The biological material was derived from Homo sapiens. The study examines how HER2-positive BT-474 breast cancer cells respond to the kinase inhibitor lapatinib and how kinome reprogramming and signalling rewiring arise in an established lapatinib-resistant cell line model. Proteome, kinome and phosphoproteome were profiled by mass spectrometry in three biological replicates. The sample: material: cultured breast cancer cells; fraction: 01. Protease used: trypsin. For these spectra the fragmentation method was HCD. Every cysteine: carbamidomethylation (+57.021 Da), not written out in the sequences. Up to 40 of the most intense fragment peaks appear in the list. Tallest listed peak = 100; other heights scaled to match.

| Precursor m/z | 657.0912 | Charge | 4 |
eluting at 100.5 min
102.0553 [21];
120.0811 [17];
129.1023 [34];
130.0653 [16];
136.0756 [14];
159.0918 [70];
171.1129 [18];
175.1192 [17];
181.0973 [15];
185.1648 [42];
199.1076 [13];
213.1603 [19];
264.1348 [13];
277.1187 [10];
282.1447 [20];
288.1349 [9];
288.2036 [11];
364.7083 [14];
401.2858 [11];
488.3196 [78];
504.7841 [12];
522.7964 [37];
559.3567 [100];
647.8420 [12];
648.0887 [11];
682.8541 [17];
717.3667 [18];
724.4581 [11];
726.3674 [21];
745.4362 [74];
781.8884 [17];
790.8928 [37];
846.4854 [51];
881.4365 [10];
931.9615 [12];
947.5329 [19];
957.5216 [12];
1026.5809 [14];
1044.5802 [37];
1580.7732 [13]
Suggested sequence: VLKVFHYFESNSEPTTWASIIR with an M+1 precursor (90%)
PTMs: none
Calculated mass: 2623.3435 Da
Explained intensity: 87%
Bond coverage: 13 of 21
Source protein: Focal adhesion kinase 1 (PTK2, Q05397)
Residues: 36-57
Order not fixed by the main ion series: V1-L2, K3-H6, Y7-N11
Peak annotations: 559.36 y5, 488.32 y4, 745.44 y6, 159.09 Imm-W, 846.49 y7, 185.16 a2, 522.80 y9^2+, 1044.58 y9, 790.89 b13^2+, 102.06 Imm-E, 726.37 b12^2+, 947.53 y8, 213.16 b2, 717.37 b12-H2O^2+, 171.11 internal-PT-CO, 120.08 Imm-F, 175.12 y1, 781.89 b13-H2O^2+, 682.85 b11^2+, 181.10 internal-PT-H2O, 364.71 y6-NH3^2+, 136.08 Imm-Y, 1026.58 y9-H2O, 1580.77 b13, 199.11 internal-PT, 931.96 b16-NH3^2+, 288.20 y2, 724.46 b6, 401.29 y3, 881.44 b15-NH3^2+, 277.12 internal-FE, 288.13 internal-TW